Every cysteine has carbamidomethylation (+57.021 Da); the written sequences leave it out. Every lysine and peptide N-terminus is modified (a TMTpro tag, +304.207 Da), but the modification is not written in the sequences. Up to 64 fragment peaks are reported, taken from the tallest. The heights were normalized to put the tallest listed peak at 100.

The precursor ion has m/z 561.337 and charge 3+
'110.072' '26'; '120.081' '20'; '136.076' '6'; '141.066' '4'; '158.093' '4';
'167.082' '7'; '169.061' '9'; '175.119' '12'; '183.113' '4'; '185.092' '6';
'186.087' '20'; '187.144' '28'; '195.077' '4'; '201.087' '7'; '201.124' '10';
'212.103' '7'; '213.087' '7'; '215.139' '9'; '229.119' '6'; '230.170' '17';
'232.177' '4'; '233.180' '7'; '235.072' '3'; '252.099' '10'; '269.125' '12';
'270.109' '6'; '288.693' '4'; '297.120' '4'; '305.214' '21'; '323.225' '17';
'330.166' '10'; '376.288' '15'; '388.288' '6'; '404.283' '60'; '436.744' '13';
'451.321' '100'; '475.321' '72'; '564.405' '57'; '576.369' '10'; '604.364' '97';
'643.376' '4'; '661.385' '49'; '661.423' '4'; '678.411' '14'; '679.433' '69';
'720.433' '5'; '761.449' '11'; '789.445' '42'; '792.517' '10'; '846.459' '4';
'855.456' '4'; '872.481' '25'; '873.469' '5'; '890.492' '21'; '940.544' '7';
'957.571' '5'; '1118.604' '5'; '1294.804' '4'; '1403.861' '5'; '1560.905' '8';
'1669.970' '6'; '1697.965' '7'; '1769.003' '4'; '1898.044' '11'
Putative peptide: VAEGQTLDLK
Conf.: 99%
Other possibilities: nothing close
Modified residues: only the fixed ones
Molecular formula: C62[13C]14H130N14[15N]4O23
Monoisotopic mass: 1680.9907 Da
Intensity explained: 72%
Backbone bonds with an ion: 9 of 9
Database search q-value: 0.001
Protein match: Basement membrane-specific heparan sulfate proteoglycan core protein (HSPG2, P98160)
Species: Homo sapiens
Precursor neutral mass: 1680.989 Da
Fragment ions:
ion	m/z
y1	451.321
y2	564.405
y3	679.433
y4	792.517
b1	404.283
b2	475.321
b3	604.364
b4	661.385
b5	789.445
b6	890.492
b8	1118.604
y3-18	661.423
b4-18	643.376
b6-18	872.481
b6-17	873.469
a1	376.288
a3	576.369
a5	761.449
internal GQ-28	158.093
internal GQ	186.087
internal TL-28	187.144
internal AE	201.087
internal LD-28	201.124
internal TL	215.139
internal LD	229.119
internal TLD	330.166
intact tag	305.214

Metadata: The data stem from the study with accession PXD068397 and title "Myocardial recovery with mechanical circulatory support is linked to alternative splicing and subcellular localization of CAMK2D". The origin of the sample is Homo sapiens. Peptides were generated by digestion with trypsin. Instrument used: Q Exactive HF-X. Charge deconvolution was applied to those fragments whose charge was readable.